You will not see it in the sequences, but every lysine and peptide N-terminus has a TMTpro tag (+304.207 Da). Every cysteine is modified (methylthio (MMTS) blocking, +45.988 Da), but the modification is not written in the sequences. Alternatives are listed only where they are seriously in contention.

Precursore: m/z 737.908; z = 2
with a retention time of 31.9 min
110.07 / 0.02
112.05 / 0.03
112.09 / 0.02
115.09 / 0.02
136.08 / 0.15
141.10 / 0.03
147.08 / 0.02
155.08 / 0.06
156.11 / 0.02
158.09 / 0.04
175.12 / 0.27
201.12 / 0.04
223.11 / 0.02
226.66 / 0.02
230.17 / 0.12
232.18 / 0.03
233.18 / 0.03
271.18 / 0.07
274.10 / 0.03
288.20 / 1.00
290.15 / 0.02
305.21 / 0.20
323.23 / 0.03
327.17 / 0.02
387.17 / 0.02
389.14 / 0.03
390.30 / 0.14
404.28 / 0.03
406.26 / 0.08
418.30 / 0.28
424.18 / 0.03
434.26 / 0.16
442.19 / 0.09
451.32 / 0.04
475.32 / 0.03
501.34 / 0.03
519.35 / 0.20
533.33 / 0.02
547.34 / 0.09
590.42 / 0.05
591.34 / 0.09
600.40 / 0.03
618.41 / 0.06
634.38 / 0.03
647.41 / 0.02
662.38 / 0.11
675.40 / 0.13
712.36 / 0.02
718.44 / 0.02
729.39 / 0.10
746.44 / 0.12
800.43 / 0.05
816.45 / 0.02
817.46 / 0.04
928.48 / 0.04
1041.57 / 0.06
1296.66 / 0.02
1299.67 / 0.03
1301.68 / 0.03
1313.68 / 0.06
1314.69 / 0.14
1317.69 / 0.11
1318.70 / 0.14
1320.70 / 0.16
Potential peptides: {"EIQAPASADIR": "99%"}
Modified residues: only the fixed ones
Formula: C57[13C]7H108N16[15N]2O21
Monoisotopic mass: 1473.8112 Da
Explained intensity: 54%
Backbone bonds with an ion: 6 of 10
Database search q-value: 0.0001
Precursor neutral mass: 1473.801 Da
Stretches of unproven order: P5-D9
Peaks accounted for: 112.09 -> R-NH3 immonium, 158.09 -> y_1-NH3, 175.12 -> y_1, 271.18 -> y_2-NH3, 274.10 -> internal-SAD, 288.20 -> y_2, 305.21 -> cleaved tag, 327.17 -> internal-APAS, 406.26 -> a_1, 434.26 -> b_1, 442.19 -> internal-PASAD, 519.35 -> a_2, 547.34 -> b_2, 647.41 -> a_3, 675.40 -> b_3, 712.36 -> y_7-NH3, 718.44 -> a_4, 729.39 -> y_7, 746.44 -> b_4, 800.43 -> y_8, 928.48 -> y_9, 1041.57 -> y_10

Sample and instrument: The sample was taken from Homo sapiens. Sample details: strain: LNCaP; material: nuclear lysate. For digestion, trypsin was used. The measurements used Orbitrap Exploris 480 as the mass spectrometer and HCD for fragmentation.